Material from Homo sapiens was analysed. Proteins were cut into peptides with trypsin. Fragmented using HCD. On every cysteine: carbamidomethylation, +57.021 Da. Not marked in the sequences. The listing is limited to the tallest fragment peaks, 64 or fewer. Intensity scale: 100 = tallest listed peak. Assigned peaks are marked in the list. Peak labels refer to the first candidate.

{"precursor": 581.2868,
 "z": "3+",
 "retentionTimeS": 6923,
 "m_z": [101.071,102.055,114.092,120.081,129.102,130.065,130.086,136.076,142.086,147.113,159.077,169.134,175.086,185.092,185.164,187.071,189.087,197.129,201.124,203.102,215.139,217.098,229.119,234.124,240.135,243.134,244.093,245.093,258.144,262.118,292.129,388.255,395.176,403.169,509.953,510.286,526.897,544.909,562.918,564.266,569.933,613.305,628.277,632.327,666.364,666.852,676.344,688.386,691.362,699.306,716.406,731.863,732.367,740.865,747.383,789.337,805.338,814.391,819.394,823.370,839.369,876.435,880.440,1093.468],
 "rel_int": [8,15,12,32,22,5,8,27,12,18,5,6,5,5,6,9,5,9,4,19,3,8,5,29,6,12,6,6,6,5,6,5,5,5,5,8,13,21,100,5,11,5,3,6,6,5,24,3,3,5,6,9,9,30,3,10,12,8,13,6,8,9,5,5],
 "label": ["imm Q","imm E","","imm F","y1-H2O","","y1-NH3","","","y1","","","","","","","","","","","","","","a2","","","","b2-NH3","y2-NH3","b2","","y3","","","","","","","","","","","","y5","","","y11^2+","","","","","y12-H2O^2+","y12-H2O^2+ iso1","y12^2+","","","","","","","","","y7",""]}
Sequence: NFESRVEFTEDLQK [almost certain]
Modified residues: none
Chemical formula: C76H116N20O27
Error: +3.8 ppm
Explained intensity: 34%
Protein: Unconventional prefoldin RPB5 interactor 1 (URI1, O94763)
Taxon: Homo sapiens
Residues whose order the peaks leave open: N1-F2, S4-E7, F8-T9, E10-D11, L12-Q13